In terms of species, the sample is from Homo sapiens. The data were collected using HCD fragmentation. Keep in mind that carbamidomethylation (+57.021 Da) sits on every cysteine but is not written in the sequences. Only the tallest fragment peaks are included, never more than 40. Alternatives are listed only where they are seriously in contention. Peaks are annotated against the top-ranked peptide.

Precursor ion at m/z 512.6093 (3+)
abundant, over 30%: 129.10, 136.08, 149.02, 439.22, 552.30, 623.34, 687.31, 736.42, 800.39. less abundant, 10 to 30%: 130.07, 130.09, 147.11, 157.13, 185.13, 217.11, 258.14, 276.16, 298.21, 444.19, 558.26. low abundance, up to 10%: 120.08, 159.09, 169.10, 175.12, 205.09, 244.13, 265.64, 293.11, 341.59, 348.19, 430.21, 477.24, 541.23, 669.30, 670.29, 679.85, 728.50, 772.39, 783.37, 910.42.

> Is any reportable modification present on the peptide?
Negative.

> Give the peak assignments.
  129.10 y1-H2O
  130.09 y1-NH3
  136.08 imm Y
  147.11 y1
  157.13 IA-CO internal
  159.09 imm W
  185.13 IA internal
  244.13 b2
  258.14 y2-H2O
  276.16 y2
  293.11 YE internal
  298.21 IIA internal
  348.19 ALY internal
  430.21 b3
  439.22 y3
  444.19 WQE internal
  552.30 y4
  558.26 b4
  623.34 y5
  669.30 b5-H2O
  670.29 b5-NH3
  687.31 b5
  736.42 y6
  783.37 b6-NH3
  800.39 b6

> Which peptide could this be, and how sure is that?
KDWQEIIALYEK
Confidence: 0.99